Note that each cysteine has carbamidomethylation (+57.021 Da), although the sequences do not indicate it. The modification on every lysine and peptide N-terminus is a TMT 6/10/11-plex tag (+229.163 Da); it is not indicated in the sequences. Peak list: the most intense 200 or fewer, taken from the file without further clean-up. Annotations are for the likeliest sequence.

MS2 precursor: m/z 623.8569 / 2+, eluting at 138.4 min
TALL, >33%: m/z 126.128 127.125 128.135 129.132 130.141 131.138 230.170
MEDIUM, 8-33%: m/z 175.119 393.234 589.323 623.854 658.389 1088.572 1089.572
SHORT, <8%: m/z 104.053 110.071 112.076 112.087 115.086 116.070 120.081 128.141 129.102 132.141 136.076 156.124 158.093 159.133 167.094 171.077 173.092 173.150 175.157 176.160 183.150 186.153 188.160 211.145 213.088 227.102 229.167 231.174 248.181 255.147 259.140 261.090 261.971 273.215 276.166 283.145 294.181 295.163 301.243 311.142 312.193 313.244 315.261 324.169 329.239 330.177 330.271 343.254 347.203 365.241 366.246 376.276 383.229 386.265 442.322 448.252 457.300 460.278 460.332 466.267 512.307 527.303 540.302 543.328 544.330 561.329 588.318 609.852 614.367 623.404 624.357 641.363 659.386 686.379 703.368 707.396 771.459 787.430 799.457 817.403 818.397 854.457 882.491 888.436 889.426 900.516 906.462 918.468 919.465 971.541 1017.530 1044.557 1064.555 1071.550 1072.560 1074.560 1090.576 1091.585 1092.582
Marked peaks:
- Imm-M, 104.053
- Imm-R-NH3, 112.087
- reporter ion, 126.128
- reporter ion, 127.125
- reporter ion, 128.135
- reporter ion, 128.141
- reporter ion, 129.132
- reporter ion, 130.141
- reporter ion, 131.138
- reporter ion iso1, 132.141
- y1-NH3+, 158.093
- y1+, 175.119
- tag ion, 230.170
- tag ion iso1, 231.174
- y2-NH3+, 259.140
- y2+, 276.166
- PLT-H2O internal, 294.181
- a1+, 301.243
- PLT internal, 312.193
- b1+, 329.239
- y3-NH3+, 330.177
- y3+, 347.203
- PLTA internal, 383.229
- y4+, 448.252
- b2+, 460.278
- y5-H2O+, 543.328
- y5+, 561.329
- b3+, 589.323
- parent++, 623.854
- parent++ iso1, 624.357
- y6-NH3+, 641.363
- y6+, 658.389
- y6+ iso1, 659.386
- b4+, 686.379
- a5+, 771.459
- y7+, 787.430
- b5+, 799.457
- b6-H2O+, 882.491
- b6+, 900.516
- y8+, 918.468
- y8+ iso1, 919.465
- b7+, 971.541
Candidate: VMEPLTATR (almost certain, 99%)
Formula: C51[13C]4H96N13[15N]O16S
Monoisotopic mass: 1245.6954 Da
Precursor mass error: +3.1 ppm
Intensity explained: 76%
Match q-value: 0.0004
Source protein: Suppressor of SWI4 1 homolog (Ppan, Q91YU8)
Residues: 53-61
Measured neutral mass: 1245.699 Da

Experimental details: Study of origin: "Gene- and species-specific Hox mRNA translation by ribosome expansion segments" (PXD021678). The material is from Mus musculus. Sample details: strain: C3H/10T1/2; material: cell lysate; extract: 4xS1m aptamer RNA pulldown, RNase A eluate. enzyme=trypsin. Mass spectrometer LTQ Orbitrap Elite, fragmentation HCD.